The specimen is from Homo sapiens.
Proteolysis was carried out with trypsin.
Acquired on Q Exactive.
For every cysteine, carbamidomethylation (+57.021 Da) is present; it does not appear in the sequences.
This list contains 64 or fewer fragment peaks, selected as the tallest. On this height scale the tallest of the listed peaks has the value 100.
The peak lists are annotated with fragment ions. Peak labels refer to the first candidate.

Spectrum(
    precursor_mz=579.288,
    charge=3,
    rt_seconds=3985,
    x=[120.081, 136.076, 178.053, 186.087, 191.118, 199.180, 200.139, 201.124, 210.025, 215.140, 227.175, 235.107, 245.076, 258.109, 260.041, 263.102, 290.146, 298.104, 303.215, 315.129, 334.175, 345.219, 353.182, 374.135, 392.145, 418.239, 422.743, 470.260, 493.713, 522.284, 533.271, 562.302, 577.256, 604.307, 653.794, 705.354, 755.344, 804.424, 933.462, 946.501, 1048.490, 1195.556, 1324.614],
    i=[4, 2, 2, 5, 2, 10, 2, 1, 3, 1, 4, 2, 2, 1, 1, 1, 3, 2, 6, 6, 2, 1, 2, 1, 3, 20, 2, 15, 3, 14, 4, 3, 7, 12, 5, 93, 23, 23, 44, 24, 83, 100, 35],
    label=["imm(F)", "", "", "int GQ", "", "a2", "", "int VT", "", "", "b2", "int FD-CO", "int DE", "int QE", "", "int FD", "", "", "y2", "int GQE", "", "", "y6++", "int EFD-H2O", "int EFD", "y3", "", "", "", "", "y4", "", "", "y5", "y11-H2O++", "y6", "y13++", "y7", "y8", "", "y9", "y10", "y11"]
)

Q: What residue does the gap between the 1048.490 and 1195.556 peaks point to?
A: Subtraction gives 147.066, which matches the residue mass of phenylalanine (F) (147.068).

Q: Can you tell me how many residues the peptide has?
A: The peptide has 15 residues.

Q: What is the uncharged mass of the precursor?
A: A neutral mass of 1734.842 Da follows from (m/z − 1.00728) × 3.

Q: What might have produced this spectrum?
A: ILGQEFDEVTADDRK
Reliability: confident

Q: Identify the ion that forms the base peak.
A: m/z 1195.556 is labelled y10, which refers to the last 10 residues (FDEVTADDRK), charge 1+.

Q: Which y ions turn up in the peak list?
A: y2, y3, y4, y5, y6, y7, y8, y9, y10, y11 and y13.